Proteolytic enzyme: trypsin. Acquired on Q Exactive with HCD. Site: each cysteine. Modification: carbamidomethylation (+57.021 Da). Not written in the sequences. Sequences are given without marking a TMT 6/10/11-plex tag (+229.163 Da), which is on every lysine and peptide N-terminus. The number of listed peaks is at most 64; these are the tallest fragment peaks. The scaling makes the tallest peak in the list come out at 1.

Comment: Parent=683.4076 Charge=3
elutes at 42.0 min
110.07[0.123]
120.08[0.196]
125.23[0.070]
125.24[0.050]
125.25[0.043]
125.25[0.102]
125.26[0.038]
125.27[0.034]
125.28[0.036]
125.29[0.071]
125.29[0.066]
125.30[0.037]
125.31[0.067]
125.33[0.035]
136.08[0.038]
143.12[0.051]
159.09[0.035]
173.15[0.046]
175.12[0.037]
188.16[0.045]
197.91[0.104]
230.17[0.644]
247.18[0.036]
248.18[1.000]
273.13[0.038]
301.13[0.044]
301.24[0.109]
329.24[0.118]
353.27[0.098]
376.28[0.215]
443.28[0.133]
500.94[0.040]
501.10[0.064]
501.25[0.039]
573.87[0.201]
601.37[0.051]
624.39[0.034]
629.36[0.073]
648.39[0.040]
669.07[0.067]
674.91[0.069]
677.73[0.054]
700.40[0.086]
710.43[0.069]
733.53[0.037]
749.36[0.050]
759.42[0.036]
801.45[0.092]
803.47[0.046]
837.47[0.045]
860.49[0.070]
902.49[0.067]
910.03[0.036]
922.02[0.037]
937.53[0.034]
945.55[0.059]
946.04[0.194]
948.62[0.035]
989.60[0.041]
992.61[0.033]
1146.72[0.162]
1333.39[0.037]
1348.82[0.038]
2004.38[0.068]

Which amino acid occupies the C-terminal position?
K = lysine.

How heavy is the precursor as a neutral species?
It comes to 2047.201 Da, via (m/z − 1.00728) × 3.

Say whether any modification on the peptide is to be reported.
Modifications to report: none.

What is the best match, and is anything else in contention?
VNWATTPTSQKK
Confidence: 0.95

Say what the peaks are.
159.09 [W immonium] | 230.17 [tag ion] | 301.24 [a1] | 329.24 [b1] | 376.28 [y1] | 443.28 [b2] | 573.87 [y6^2] | 601.37 [a3] | 624.39 [y7^2] | 629.36 [b3] | 674.91 [y8^2] | 677.73 [p-NH3^3] | 700.40 [b4] | 710.43 [y9^2] | 733.53 [y2] | 801.45 [b5] | 803.47 [y10^2] | 860.49 [y11^2] | 902.49 [b6] | 948.62 [y4] | 1146.72 [y6] | 1348.82 [y8]

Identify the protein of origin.
Nucleolysin TIA-1-like (LOC115554737, A0A8C5CWK7), residues 78 to 89.

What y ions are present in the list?
y1, y2, y4, y6, y7, y8, y9, y10 and y11.

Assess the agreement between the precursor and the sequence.
The theoretical m/z is 683.4084, which gives an error of -1.2 ppm.